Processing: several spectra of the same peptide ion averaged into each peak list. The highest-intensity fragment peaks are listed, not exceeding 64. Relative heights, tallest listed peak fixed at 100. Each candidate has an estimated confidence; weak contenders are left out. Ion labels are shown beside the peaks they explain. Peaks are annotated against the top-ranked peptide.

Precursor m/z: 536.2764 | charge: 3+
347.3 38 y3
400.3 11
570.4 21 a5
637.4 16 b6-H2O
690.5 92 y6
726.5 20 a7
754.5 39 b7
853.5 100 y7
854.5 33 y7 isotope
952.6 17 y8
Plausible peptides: {"LHSM(+15.99)LGVYDDILSK": "90%"}
Molecular formula: C71H115N17O23S; Theoretical neutral mass: 1605.8072 Da; Share of listed intensity explained: 97%; Backbone bonds with an ion: 4 of 13; Residues the ladder does not order: L1-G6, D9-I11, L12-K14

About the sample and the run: The sample originates from Zea mays. Method used for fragmentation: HCD. Fragment masses are of low resolution, good to about 0.5 m/z.